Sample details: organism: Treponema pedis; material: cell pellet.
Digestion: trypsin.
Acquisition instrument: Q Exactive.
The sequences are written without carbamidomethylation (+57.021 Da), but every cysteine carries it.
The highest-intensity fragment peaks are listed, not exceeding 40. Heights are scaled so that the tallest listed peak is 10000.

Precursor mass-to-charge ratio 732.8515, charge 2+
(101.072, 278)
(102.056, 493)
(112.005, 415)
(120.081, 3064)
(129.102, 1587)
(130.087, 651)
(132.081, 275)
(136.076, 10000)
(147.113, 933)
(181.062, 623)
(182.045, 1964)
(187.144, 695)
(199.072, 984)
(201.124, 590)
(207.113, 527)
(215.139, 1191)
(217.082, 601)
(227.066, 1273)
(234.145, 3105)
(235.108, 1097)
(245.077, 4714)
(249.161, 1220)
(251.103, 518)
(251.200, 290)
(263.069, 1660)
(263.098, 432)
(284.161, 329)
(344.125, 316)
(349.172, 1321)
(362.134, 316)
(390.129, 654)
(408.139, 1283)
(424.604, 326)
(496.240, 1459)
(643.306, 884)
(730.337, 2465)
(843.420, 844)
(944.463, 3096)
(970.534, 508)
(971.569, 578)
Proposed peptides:
  EDYITLSFFDSK (confidence 99%)
Formula: C68H97N13O23
Monoisotopic mass: 1463.6820 Da
Share of listed intensity explained: 79%
Bond coverage: 10 of 11
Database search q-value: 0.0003
Protein match: Flavin reductase like domain-containing protein (TPE_2582, S6A969)
Residues: 81-92
Order not fixed by the main ion series: E1-D2
Ions assigned: {"y1 +K": 147.113, "y2 +S": 234.145, "y3 +D": 349.172, "y4 +F": 496.240, "y5 +F": 643.306, "y6 +S": 730.337, "y7 +L": 843.420, "y8 +T": 944.463, "b2 +ED": 245.077, "b3 +Y": 408.139, "y1-H2O": 129.102, "y1-NH3": 130.087, "b2-H2O": 227.066, "b3-H2O": 390.129, "a1": 102.056, "a2": 217.082, "internal IT-CO": 187.144, "internal LS": 201.124, "internal SF-CO": 207.113, "internal IT": 215.139, "internal SF": 235.108, "imm. F": 120.081, "imm. Y": 136.076}